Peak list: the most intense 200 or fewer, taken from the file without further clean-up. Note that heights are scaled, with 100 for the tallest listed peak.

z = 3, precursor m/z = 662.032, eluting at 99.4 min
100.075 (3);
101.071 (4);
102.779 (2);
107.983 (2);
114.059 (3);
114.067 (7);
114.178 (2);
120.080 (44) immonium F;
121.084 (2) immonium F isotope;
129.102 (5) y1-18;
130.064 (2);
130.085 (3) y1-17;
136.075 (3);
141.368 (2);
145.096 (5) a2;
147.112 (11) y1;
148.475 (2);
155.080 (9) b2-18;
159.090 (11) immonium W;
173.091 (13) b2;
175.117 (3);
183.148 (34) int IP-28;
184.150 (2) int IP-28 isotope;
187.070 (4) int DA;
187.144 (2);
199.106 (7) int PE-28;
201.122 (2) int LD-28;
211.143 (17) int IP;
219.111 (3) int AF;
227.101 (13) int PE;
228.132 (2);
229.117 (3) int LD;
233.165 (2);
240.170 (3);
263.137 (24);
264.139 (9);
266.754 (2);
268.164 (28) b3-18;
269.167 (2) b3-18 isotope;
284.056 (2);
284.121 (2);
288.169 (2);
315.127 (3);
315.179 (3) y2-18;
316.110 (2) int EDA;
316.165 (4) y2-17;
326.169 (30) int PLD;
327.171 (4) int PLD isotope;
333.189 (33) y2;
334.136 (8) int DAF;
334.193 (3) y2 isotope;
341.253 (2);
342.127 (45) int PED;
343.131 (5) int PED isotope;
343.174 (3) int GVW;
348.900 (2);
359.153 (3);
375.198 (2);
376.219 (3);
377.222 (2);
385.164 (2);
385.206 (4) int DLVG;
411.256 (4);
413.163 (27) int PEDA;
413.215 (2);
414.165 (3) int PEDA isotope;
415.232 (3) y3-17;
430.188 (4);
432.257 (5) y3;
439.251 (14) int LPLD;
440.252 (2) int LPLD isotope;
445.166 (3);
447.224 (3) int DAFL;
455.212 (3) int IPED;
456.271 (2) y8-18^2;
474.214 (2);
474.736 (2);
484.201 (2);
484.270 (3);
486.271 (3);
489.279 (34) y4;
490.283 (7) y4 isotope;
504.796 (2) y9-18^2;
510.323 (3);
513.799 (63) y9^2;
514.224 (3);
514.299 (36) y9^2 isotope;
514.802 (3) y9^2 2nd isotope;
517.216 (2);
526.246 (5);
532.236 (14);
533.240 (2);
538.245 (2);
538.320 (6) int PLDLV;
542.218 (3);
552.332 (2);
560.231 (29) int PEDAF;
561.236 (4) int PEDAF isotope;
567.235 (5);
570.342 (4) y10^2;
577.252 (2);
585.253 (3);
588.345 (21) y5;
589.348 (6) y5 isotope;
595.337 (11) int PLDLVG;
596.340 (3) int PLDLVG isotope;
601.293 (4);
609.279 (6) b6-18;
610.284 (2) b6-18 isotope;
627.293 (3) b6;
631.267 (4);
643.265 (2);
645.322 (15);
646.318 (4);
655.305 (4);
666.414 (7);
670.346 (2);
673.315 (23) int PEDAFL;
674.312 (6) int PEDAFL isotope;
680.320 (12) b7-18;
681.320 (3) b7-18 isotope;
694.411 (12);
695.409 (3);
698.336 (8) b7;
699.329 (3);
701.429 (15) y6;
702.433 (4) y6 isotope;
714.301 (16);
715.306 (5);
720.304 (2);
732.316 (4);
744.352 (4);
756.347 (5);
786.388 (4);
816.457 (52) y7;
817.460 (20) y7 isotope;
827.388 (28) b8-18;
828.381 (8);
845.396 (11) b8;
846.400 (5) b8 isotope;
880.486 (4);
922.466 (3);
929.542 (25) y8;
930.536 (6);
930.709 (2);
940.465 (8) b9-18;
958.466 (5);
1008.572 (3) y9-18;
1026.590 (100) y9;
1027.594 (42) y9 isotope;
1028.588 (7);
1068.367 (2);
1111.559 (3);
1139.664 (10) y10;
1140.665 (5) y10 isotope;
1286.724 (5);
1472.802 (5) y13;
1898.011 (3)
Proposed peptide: ATIPEDAFLPLDLVGVWK
Certainty: near certain, 99%
Not ruled out: none found
Modified residues: none
Cleavages seen: 14 of 17
Neutral mass: 1983.074 Da
Residues the ladder does not order: A1-T2, I3-E5

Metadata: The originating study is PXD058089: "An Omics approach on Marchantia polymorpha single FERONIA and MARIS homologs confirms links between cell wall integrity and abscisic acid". The sample was taken from Marchantia polymorpha. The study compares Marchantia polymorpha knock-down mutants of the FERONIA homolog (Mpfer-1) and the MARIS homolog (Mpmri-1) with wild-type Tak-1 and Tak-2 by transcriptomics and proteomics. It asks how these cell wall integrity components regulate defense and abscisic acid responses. Sample details: run type: fraction series; material: thallus with rhizoids; pooled conditions: Tak-1, Tak-2, Mpfer-1, Mpmri-1; extract: strong cation exchange fractionation; fraction: SCX fraction 7. Digestion was done with trypsin. The mass spectrometer used was Q Exactive Plus, with HCD as the fragmentation method.